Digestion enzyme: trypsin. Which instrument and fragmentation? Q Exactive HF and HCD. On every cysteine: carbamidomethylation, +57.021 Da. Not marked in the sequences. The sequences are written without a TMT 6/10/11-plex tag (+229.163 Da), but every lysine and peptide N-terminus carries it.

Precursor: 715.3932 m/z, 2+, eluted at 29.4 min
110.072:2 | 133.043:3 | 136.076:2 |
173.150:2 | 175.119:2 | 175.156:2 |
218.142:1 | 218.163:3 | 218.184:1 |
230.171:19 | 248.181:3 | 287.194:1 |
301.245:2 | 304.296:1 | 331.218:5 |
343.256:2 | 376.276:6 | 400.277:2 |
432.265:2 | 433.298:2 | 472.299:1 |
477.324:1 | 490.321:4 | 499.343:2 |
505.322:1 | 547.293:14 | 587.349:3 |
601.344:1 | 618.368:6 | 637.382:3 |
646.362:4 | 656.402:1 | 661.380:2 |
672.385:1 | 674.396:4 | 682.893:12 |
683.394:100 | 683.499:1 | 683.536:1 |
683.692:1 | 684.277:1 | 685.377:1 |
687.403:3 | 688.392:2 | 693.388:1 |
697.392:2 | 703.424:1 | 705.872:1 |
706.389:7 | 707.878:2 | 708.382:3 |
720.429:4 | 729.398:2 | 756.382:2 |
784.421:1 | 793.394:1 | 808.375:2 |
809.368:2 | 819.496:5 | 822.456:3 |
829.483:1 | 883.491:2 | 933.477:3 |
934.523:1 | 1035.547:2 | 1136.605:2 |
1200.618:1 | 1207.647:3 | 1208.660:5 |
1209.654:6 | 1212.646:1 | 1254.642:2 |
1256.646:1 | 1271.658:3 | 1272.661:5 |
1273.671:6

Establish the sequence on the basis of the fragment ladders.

Precursor (2+) at m/z 715.3932: neutral mass 1428.772 Da.

y series, C-terminal residue first, counted from water plus a proton (19.018):
y1 376.276: +357.258 = K(+229.16)
y2 433.298: +57.022 = G
y3 490.321: +57.023 = G
y4 637.382: +147.061 = F
y5 784.421: +147.039 = M(+15.99)
y6 883.491: +99.070 = V
Last y -> MH+ (whole peptide): 546.29 = possibly M + W, after taking off the terminal +229.16

Here is the b series, read from the N-terminus and starting from a proton (1.007):
b1 331.218: +330.211 = T with the terminal +229.16
b2 432.265: +101.047 = T
b3 547.293: +115.028 = D
b4 646.362: +99.069 = V
b5 793.394: +147.032 = M(+15.99)

This spectrum was matched to TTDVM(+15.99)FGGK, which has a computed mass of 1428.769 Da.

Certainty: almost certain, 99%
Interpreted peaks:
y1: 376.276
y2: 433.298
y3: 490.321
y4: 637.382
y5: 784.421
y6: 883.491
b1: 331.218
b2: 432.265
b3: 547.293
b4: 646.362
b5: 793.394
y5-CH4SO: 720.429
y6-CH4SO: 819.496
y7-CH4SO: 934.523
b5-CH4SO: 729.398
a4: 618.368
prec-CH4SO++: 683.394
prec-H2O++: 706.389
cleaved tag: 230.171